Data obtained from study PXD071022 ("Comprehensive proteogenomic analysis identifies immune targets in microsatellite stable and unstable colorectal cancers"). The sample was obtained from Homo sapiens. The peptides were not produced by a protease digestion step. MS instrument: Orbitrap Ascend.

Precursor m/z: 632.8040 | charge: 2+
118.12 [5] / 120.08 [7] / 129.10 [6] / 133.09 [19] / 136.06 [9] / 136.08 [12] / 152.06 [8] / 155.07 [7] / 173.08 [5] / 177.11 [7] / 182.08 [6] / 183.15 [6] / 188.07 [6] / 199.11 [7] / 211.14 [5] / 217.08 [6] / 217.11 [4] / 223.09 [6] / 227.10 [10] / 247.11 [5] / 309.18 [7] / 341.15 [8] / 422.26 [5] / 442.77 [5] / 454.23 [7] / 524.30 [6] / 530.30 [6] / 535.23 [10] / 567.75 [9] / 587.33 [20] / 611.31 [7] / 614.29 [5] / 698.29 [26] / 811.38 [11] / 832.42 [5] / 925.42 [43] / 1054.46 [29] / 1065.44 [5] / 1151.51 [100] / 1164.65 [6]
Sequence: LPENLYNDRM
ID confidence: 99%
Modifications: none | Chemical formula: C54H85N15O18S | Theoretical neutral mass: 1263.5918 Da | Intensity explained: 60% | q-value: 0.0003
Assigned peaks: 136.08 imm. Y, 183.15 a2, 199.11 internal PE-28, 211.14 b2, 227.10 internal PE, 341.15 internal PEN, 454.23 b4, 535.23 y4, 567.75 y9-17^2+, 698.29 y5, 811.38 y6, 925.42 y7, 1054.46 y8, 1151.51 y9